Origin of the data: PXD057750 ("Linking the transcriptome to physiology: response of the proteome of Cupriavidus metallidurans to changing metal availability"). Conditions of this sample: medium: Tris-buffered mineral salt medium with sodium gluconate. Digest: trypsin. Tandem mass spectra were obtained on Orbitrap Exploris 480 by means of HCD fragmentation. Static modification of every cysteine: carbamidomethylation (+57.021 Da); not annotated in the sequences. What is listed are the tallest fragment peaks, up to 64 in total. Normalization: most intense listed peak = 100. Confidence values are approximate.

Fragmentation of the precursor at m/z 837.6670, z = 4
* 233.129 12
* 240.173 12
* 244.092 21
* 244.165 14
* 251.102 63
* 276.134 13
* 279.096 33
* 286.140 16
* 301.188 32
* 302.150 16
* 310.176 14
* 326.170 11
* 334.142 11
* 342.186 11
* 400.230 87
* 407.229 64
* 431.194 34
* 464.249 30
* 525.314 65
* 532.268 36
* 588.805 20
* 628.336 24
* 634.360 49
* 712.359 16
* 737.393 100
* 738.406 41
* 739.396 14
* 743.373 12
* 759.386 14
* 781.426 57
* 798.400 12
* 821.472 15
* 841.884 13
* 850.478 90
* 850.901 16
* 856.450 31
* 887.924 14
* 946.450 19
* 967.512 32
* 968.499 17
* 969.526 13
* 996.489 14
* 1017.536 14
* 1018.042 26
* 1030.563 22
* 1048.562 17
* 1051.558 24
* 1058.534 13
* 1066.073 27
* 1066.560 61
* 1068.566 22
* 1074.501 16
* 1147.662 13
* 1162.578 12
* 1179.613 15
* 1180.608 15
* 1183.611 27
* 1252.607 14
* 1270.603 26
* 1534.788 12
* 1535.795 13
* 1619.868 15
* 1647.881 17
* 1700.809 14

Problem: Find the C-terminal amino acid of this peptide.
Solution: Lysine, i.e. K.

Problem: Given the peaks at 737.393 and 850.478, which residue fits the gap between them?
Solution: For a gap of 113.085, the match is leucine or isoleucine (L/I), with residue mass 113.084.

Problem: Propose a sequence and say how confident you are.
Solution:
* RSPLAPDLPTVNESGLPGFESDTWFGIYGPK	0.99

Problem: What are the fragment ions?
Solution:
244.165: y2
301.188: y3
464.249: y4
634.360: y6
781.426: y7
967.512: y8
1068.566: y9
1270.603: y11
1700.809: y15
850.901: y15²⁺
525.314: b5
737.393: b7
850.478: b8
1048.562: b10
1147.662: b11
739.396: b14²⁺
1534.788: b15
1647.881: b16
1252.607: y11-H2O
841.884: y15-H2O²⁺
1030.563: b10-H2O
759.386: b15-NH3²⁺
1619.868: a16
244.092: internal NE
302.150: internal PGF
326.170: internal PDL
334.142: internal GFE
431.194: internal PGFE
1535.795: b15 isotope

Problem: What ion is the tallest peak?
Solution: The identity of the m/z 737.393 peak is b7: the first 7 residues (RSPLAPD), charge 1+.

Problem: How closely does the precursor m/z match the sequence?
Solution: The computed m/z is 837.6700; the error is therefore -3.6 ppm.

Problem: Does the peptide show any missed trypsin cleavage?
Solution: Yes: after R1 (1 in all).